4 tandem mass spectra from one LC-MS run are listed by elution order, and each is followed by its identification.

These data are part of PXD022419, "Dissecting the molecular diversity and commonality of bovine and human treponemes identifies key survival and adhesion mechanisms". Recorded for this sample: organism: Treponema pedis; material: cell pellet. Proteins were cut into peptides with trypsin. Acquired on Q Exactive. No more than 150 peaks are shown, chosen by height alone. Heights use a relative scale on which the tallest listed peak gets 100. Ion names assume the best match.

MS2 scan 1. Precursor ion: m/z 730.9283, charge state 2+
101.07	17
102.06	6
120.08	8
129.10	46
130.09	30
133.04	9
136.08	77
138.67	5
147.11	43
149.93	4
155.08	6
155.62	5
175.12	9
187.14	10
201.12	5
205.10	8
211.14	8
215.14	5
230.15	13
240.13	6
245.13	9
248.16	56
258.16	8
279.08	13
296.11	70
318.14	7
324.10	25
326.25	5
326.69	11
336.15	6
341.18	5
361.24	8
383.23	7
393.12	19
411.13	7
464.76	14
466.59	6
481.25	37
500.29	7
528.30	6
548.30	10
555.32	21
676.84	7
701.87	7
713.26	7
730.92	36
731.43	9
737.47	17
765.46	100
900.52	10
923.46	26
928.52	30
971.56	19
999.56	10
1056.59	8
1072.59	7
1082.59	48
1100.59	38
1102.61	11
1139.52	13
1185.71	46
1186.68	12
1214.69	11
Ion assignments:
- 147.11: y1
- 248.16: y2
- 361.24: y3
- 258.16: b2
- 555.32: b5
- 326.69: b6^2
- 765.46: b7
- 383.23: b7^2
- 928.52: b8
- 464.76: b8^2
- 999.56: b9
- 500.29: b9^2
- 1100.59: b10
- 129.10: y1-H2O
- 130.09: y1-NH3
- 230.15: y2-H2O
- 1185.71: y11-H2O
- 1186.68: y11-NH3
- 1082.59: b10-H2O
- 737.47: a7
- 900.52: a8
- 971.56: a9
- 730.92: precursor^2
- 187.14: internal-TI-CO
- 201.12: internal-TV
- 211.14: internal-PI
- 215.14: internal-TI
- 318.14: internal-YAT-H2O
- 336.15: internal-YAT
- 136.08: imm(Y)
- 731.43: precursor^2 M+1
Putative IDs:
- TRPTVPIYATITK - 99%
Precursor mass error: +1.5 ppm | Measured neutral mass: 1459.842 Da

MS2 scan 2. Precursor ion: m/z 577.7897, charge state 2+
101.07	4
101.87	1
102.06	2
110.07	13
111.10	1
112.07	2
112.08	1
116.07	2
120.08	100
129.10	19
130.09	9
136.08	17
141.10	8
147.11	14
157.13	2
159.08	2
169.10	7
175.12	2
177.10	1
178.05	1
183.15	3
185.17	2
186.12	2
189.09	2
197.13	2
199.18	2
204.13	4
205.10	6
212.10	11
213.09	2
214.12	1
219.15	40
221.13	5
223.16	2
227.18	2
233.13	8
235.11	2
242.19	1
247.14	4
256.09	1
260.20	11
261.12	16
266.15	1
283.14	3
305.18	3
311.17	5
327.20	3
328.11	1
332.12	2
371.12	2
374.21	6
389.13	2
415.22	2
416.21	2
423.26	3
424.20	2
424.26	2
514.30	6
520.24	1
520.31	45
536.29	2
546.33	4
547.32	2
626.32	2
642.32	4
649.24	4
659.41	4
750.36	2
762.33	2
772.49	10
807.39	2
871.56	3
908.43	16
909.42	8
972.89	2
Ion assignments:
- 147.11: y1
- 260.20: y2
- 423.26: y3
- 520.31: y4
- 750.36: y6
- 908.43: y8
- 247.14: b2
- 520.24: b5
- 129.10: y1-H2O
- 130.09: y1-NH3
- 242.19: y2-H2O
- 219.15: a2
- 159.08: internal-GT
- 177.10: internal-FG-CO
- 205.10: internal-FG
- 213.09: internal-DP
- 233.13: internal-PY-CO
- 261.12: internal-PY
- 328.11: internal-DDP
- 374.21: internal-PYL
- 389.13: internal-GTDD
- 120.08: imm(F)
- 136.08: imm(Y)
- 424.26: y3 M+1
Putative IDs:
- VFGTDDPYLK - 99%
Precursor mass error: -0.6 ppm | Measured neutral mass: 1153.565 Da
Probable co-eluting peptide: APNVLILQTGK, 2+, precursor 577.35. Ions: b2 169.10, y2 204.13, b3 283.14, y3 305.18, y5 546.33, y6 659.41, y7 772.49, y8 871.56

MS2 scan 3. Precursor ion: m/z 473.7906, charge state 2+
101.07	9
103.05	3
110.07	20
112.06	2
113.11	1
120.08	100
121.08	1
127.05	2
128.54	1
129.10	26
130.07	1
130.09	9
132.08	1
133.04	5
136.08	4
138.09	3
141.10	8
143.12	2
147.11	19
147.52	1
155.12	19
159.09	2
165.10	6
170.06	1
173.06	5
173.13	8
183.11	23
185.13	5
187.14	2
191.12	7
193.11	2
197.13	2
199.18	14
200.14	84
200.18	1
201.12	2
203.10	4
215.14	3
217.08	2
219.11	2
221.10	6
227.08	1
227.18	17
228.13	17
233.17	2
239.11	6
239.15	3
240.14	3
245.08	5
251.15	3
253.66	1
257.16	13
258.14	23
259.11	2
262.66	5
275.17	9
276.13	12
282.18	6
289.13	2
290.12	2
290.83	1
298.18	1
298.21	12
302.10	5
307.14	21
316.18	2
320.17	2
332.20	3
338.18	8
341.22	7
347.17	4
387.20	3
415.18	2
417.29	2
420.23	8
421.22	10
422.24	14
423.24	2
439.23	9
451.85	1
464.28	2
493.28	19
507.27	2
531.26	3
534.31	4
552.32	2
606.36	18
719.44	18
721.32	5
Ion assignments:
- 147.11: y1
- 275.17: y2
- 422.24: y3
- 493.28: y4
- 606.36: y5
- 719.44: y6
- 228.13: b2
- 341.22: b3
- 129.10: y1-H2O
- 130.09: y1-NH3
- 257.16: y2-H2O
- 258.14: y2-NH3
- 200.14: a2
- 185.13: internal-LA
- 191.12: internal-AF-CO
- 199.18: internal-LL-CO
- 219.11: internal-AF
- 227.18: internal-LL
- 276.13: internal-FQ
- 298.21: internal-LLA
- 332.20: internal-LAF
- 347.17: internal-AFQ
- 101.07: imm(Q)
- 120.08: imm(F)
- 121.08: imm(F) M+1
- 200.18: internal-LL-CO M+1
Putative IDs:
- NLLLAFQK - 99%
Precursor mass error: +2.0 ppm | Measured neutral mass: 945.567 Da
Probable co-eluting peptide: SLHTLFGDELC[+57.0215]K, 3+, precursor 473.90. Ions: b2 201.12, y2 307.14, b3 338.18, y3 420.23, b4 439.23, b5 552.32, y6 721.32

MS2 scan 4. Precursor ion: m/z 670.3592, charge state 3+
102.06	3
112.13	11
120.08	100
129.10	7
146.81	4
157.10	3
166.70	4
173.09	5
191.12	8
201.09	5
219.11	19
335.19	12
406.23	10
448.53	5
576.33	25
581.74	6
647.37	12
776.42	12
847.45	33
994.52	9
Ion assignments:
- 335.19: y3
- 406.23: y4
- 576.33: y6
- 647.37: y7
- 776.42: y8
- 847.45: y9
- 994.52: y10
- 219.11: b2
- 129.10: y1-H2O
- 191.12: a2
- 157.10: internal-GV
- 173.09: internal-AE-CO
- 201.09: internal-AE
- 102.06: imm(E)
- 120.08: imm(F)
Putative IDs:
- FAEGIGVLDLFAEAGLASTK - 90%
Precursor mass error: +2.0 ppm | Measured neutral mass: 2008.056 Da